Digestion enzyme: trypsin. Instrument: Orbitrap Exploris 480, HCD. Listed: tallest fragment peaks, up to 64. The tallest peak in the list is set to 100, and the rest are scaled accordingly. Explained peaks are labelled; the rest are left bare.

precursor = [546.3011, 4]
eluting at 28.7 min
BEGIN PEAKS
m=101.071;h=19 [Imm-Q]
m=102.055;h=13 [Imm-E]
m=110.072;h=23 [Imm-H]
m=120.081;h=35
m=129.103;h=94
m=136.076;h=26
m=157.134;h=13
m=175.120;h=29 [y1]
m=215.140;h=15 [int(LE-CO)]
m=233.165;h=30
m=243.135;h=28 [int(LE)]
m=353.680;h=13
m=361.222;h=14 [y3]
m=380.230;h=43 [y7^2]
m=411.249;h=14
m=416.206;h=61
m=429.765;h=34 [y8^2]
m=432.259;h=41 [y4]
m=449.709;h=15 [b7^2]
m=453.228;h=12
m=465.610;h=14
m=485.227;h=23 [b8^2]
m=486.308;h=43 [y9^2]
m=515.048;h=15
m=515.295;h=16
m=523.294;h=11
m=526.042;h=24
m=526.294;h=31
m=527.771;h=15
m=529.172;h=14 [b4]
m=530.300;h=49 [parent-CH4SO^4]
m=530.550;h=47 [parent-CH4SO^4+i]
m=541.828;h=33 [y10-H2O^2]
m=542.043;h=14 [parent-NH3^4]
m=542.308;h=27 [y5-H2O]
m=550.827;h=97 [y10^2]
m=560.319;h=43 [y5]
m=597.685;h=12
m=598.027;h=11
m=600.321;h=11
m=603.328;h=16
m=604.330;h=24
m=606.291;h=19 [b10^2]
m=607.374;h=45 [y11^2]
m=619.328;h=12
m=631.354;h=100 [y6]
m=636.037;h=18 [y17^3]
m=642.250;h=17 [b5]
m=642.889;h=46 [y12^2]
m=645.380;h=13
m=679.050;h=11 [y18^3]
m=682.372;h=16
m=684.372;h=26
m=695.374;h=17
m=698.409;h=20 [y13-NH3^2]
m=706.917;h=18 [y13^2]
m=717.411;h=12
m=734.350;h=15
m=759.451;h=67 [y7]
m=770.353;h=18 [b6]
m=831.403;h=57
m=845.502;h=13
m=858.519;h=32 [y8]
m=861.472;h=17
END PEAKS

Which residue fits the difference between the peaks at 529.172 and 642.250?
Taking the difference yields 113.078, in agreement with leucine or isoleucine (L/I), residue mass 113.084.

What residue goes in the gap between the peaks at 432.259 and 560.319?
For a gap of 128.060, the match is glutamine (Q), with residue mass 128.059.

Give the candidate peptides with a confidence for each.
M[+15.9949]EDHLKQALEIVKAQASVR
Certainty: confident

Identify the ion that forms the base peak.
m/z 631.354 = y6; the last 6 residues (AQASVR), charge 1+.

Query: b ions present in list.
b4, b5, b6, b7, b8 and b10.

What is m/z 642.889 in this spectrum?
m/z 642.889 is due to y12^2, that is, the last 12 residues (ALEIVKAQASVR), charge 2+.